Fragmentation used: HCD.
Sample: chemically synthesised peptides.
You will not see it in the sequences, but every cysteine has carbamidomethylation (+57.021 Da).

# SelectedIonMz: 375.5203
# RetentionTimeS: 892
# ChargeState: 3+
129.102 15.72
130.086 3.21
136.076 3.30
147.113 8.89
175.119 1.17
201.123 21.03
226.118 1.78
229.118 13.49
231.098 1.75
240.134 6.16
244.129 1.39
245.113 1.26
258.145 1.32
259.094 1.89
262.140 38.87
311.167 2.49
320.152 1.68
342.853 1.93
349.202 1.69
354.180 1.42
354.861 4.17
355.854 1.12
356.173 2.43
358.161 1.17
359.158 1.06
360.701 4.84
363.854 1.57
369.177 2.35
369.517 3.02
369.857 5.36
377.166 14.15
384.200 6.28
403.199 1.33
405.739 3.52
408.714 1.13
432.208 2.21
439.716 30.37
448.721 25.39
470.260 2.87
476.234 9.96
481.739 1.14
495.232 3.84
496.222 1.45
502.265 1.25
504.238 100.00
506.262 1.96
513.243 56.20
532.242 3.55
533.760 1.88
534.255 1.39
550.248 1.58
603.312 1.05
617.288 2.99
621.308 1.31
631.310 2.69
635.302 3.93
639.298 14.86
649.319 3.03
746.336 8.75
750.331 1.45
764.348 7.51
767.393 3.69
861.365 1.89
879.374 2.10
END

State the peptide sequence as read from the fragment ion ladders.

With m/z 375.5203 and charge 3+, the precursor has a neutral mass of 1123.539 Da.

y fragments, read from the C-terminus, starting with one water and one proton (19.018):
y1 147.113: +128.095 = K
y2 262.140: +115.027 = D
y3 377.166: +115.026 = D
y4 476.234: +99.068 = V
y5 639.298: +163.064 = Y
y6 767.393: +128.095 = K
Difference between MH+ and the last y ion: 357.15 = residues not identified by this step

From a start of one proton (1.007), the b ions read from the N-terminal end:
b2 229.118: +228.111 = maybe D + L/I, or E + V, or M + P; order not shown
b3 358.161: +129.043 = E
b5 649.319: +291.158 = maybe K + Y; order not shown

Putting the steps together: {228.111}EKYVDDK. This is not a full sequence.

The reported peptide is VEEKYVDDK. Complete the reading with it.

228.111 = VE (calculated 228.111)
Calculated mass 1123.540 Da; observed 1123.539 Da.

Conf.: 99%
Annotated peaks: 129.102 y1-H2O | 130.086 y1-NH3 | 136.076 imm(Y) | 147.113 y1 | 201.123 a2 | 229.118 b2 | 231.098 int(EE-CO) | 240.134 int(EK-H2O) | 244.129 y2-H2O | 245.113 y2-NH3 | 258.145 int(EK) | 259.094 int(EE) | 262.140 y2 | 320.152 y5^2+ | 358.161 b3 | 359.158 y3-H2O | 369.517 p-H2O^3+ | 377.166 y3 | 384.200 y6^2+ | 432.208 b7^2+ | 439.716 y7-H2O^2+ | 448.721 y7^2+ | 476.234 y4 | 504.238 y8-H2O^2+ | 506.262 int(KYVD) | 513.243 y8^2+ | 550.248 int(EEKY) | 631.310 b5-H2O | 639.298 y5 | 649.319 b5 | 767.393 y6